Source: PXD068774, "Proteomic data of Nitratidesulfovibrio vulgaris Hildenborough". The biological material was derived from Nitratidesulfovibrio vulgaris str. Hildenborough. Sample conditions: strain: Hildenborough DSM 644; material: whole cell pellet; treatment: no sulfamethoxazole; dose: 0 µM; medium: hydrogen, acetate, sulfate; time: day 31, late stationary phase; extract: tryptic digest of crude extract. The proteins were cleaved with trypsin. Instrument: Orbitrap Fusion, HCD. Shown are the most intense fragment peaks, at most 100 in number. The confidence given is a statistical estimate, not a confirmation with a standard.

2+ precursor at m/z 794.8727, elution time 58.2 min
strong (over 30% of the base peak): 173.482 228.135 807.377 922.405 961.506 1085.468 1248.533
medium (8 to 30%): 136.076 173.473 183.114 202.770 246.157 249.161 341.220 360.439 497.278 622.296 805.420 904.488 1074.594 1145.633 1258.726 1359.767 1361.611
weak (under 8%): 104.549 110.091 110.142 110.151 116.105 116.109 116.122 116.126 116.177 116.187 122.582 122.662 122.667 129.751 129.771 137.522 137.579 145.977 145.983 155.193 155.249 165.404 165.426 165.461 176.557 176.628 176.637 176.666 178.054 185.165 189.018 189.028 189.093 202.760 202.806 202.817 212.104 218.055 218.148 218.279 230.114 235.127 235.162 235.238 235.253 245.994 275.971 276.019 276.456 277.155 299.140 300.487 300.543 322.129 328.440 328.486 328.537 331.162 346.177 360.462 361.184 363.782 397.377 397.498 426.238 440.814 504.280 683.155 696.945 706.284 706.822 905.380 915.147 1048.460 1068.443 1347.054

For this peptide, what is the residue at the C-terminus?
Arginine (R).

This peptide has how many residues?
Residue count: 14.

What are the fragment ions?
y2: 246.157
y3: 361.184
y5: 622.296
y7: 807.377
y8: 922.405
y9: 1085.468
y10: 1248.533
y11: 1361.611
b3: 228.135
b4: 341.220
b5: 504.280
y8-NH3: 905.380
y9-NH3: 1068.443
imm Y: 136.076

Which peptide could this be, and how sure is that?
1. GAVLYYDGQFNDAR (99%)

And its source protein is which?
Glycerol-3-phosphate dehydrogenase (DVU_3132, Q726H6), residues 160 to 173.

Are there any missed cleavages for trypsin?
Zero.